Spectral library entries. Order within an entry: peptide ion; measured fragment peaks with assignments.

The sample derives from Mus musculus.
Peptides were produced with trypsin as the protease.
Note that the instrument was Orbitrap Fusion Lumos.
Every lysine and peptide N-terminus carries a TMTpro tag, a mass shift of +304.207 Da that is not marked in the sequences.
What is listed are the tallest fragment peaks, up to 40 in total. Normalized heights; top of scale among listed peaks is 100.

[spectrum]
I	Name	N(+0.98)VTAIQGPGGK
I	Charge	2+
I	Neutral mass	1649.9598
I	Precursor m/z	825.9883
m/z: 175.119; Int: 8
m/z: 178.300; Int: 7
m/z: 230.170; Int: 38
m/z: 232.177; Int: 9
m/z: 305.215; Int: 39 "cleaved tag"
m/z: 321.211; Int: 6
m/z: 323.224; Int: 14
m/z: 348.256; Int: 6
m/z: 388.288; Int: 10
m/z: 406.209; Int: 7
m/z: 420.242; Int: 100 "b1+"
m/z: 434.258; Int: 10
m/z: 451.321; Int: 30 "y1+"
m/z: 508.341; Int: 15 "y2+"
m/z: 519.310; Int: 16 "b2+"
m/z: 562.353; Int: 6
m/z: 565.363; Int: 8 "y3+"
m/z: 620.358; Int: 14 "b3+"
m/z: 662.416; Int: 40 "y4+"
m/z: 677.378; Int: 6
m/z: 691.396; Int: 27 "b4+"
m/z: 697.382; Int: 7
m/z: 705.898; Int: 7
m/z: 719.438; Int: 53 "y5+"
m/z: 777.483; Int: 6
m/z: 804.480; Int: 21 "b5+"
m/z: 830.473; Int: 22 "y6-NH3+"
m/z: 847.496; Int: 14 "y6+"
m/z: 932.535; Int: 12 "b6+"
m/z: 960.577; Int: 9 "y7+"
m/z: 989.560; Int: 11 "b7+"
m/z: 1032.617; Int: 6
m/z: 1133.668; Int: 16
m/z: 1231.728; Int: 7 "y10+"
m/z: 1232.736; Int: 25
m/z: 1422.810; Int: 7
m/z: 1473.806; Int: 5
m/z: 1478.827; Int: 8
m/z: 1490.834; Int: 18
m/z: 1496.663; Int: 6
Confidence: 99%

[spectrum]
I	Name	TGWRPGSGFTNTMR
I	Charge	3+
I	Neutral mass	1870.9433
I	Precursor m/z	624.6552
m/z: 112.087; Int: 6 "Imm-R-NH3"
m/z: 115.086; Int: 5
m/z: 158.092; Int: 9 "y1-NH3+"
m/z: 175.119; Int: 42 "y1+"
m/z: 230.170; Int: 11
m/z: 289.132; Int: 7 "y2-NH3+"
m/z: 305.214; Int: 6 "cleaved tag"
m/z: 306.159; Int: 5 "y2+"
m/z: 406.262; Int: 7 "b1+"
m/z: 451.319; Int: 13
m/z: 463.283; Int: 15 "b2+"
m/z: 521.249; Int: 5 "y4+"
m/z: 621.366; Int: 6 "a3+"
m/z: 622.297; Int: 8 "y5+"
m/z: 649.359; Int: 8 "b3+"
m/z: 666.388; Int: 6
m/z: 788.435; Int: 13 "b4-NH3+"
m/z: 805.463; Int: 14 "b4+"
m/z: 855.909; Int: 13
m/z: 913.417; Int: 10 "y8+"
m/z: 970.436; Int: 15 "y9+"
m/z: 1023.467; Int: 5
m/z: 1049.482; Int: 8 "y10-H2O+"
m/z: 1067.491; Int: 100 "y10+"
m/z: 1206.565; Int: 13 "y11-NH3+"
m/z: 1222.665; Int: 5
m/z: 1247.745; Int: 9
m/z: 1351.706; Int: 9 "b10+"
m/z: 1449.664; Int: 7 "y13-NH3+"
m/z: 1465.747; Int: 21 "b11+"
m/z: 1522.776; Int: 6
m/z: 1538.801; Int: 13 "a12+"
m/z: 1566.795; Int: 15 "b12+"
m/z: 1642.782; Int: 8
m/z: 1651.765; Int: 12
m/z: 1694.790; Int: 9
m/z: 1697.806; Int: 14
m/z: 1711.810; Int: 45
m/z: 1827.923; Int: 7
m/z: 1853.938; Int: 6
Confidence: 99%

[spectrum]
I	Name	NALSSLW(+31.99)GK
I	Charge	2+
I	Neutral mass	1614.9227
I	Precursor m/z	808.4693
m/z: 149.219; Int: 32
m/z: 175.118; Int: 27
m/z: 230.170; Int: 50
m/z: 233.180; Int: 26
m/z: 305.214; Int: 54 "cleaved tag"
m/z: 337.749; Int: 18
m/z: 388.289; Int: 30
m/z: 419.256; Int: 100 "b1+"
m/z: 451.319; Int: 66 "y1+"
m/z: 462.300; Int: 25 "a2+"
m/z: 490.294; Int: 97 "b2+"
m/z: 508.341; Int: 62 "y2+"
m/z: 556.696; Int: 17
m/z: 603.378; Int: 73 "b3+"
m/z: 613.331; Int: 22
m/z: 662.416; Int: 20 "a4+"
m/z: 690.409; Int: 36 "b4+"
m/z: 709.384; Int: 50 "y3-NH3+"
m/z: 726.410; Int: 66 "y3+"
m/z: 768.382; Int: 19
m/z: 777.442; Int: 50 "b5+"
m/z: 799.461; Int: 26 "parent-H2O++"
m/z: 839.495; Int: 31 "y4+"
m/z: 862.536; Int: 20 "a6+"
m/z: 872.519; Int: 25 "b6-H2O+"
m/z: 890.530; Int: 28 "b6+"
m/z: 907.546; Int: 29
m/z: 926.524; Int: 52 "y5+"
m/z: 944.655; Int: 21
m/z: 1013.558; Int: 99 "y6+"
m/z: 1108.594; Int: 28 "b7+"
m/z: 1126.643; Int: 32 "y7+"
m/z: 1183.625; Int: 19
m/z: 1197.678; Int: 36 "y8+"
m/z: 1311.731; Int: 26
m/z: 1356.515; Int: 20
m/z: 1386.761; Int: 29
m/z: 1439.820; Int: 46
m/z: 1443.816; Int: 60
m/z: 1454.795; Int: 97
Confidence: 90%

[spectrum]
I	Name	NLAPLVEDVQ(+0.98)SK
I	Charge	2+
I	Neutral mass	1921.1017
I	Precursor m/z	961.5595
m/z: 110.071; Int: 29
m/z: 138.055; Int: 83
m/z: 175.119; Int: 19
m/z: 178.303; Int: 22
m/z: 204.086; Int: 11
m/z: 211.144; Int: 9 "internal-PL"
m/z: 230.170; Int: 41
m/z: 232.177; Int: 11
m/z: 247.055; Int: 9
m/z: 305.214; Int: 36 "cleaved tag"
m/z: 323.224; Int: 15
m/z: 388.286; Int: 11
m/z: 404.282; Int: 11
m/z: 419.258; Int: 49 "b1+"
m/z: 451.319; Int: 54 "y1+"
m/z: 467.268; Int: 12
m/z: 504.345; Int: 22 "a2+"
m/z: 522.318; Int: 12
m/z: 532.342; Int: 72 "b2+"
m/z: 538.352; Int: 30 "y2+"
m/z: 548.373; Int: 22
m/z: 550.387; Int: 10
m/z: 569.237; Int: 12
m/z: 575.385; Int: 13 "a3+"
m/z: 603.379; Int: 100 "b3+"
m/z: 612.304; Int: 12
m/z: 643.281; Int: 12
m/z: 667.394; Int: 26 "y3+"
m/z: 748.416; Int: 29
m/z: 766.465; Int: 23 "y4+"
m/z: 813.515; Int: 16 "b5+"
m/z: 912.583; Int: 12 "b6+"
m/z: 1010.531; Int: 17 "y6+"
m/z: 1177.662; Int: 9
m/z: 1319.737; Int: 46 "y9+"
m/z: 1390.768; Int: 11 "y10+"
m/z: 1393.896; Int: 12
m/z: 1415.630; Int: 9
m/z: 1764.972; Int: 9
m/z: 1768.000; Int: 18
Confidence: 99%